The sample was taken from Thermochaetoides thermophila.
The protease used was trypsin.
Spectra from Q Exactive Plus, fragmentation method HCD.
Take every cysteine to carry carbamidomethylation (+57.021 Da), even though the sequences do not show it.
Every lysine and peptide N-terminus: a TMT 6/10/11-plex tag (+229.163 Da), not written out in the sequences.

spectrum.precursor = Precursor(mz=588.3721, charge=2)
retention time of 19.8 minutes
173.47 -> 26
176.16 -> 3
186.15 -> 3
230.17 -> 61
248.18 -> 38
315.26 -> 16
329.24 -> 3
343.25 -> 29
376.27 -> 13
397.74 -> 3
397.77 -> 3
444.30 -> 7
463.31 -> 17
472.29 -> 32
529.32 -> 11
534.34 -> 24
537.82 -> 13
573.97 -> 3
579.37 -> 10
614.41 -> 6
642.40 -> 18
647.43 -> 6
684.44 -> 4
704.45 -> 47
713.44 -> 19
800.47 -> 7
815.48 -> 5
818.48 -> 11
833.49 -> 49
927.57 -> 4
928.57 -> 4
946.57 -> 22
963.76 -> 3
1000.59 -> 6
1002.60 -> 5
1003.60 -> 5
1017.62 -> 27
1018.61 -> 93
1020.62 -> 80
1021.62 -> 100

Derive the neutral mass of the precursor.
Taking the proton mass 1.00728 off the m/z and then multiplying by 2 gives 1174.730 Da.

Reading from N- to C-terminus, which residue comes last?
The residue is lysine (K).

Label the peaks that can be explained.
376.27 y1+, 463.31 y2+, 534.34 y3+, 647.43 y4+, 704.45 y5+, 833.49 y6+, 343.25 b1+, 472.29 b2+, 529.32 b3+, 642.40 b4+, 713.44 b5+, 800.47 b6+, 815.48 y6-H2O+, 315.26 a1+, 444.30 a2+, 614.41 a4+, 579.37 p-H2O++, 230.17 whole tag

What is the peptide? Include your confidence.
LEGLASK - firm

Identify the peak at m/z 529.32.
m/z 529.32 is b3+: the first 3 residues (LEG), charge 1+.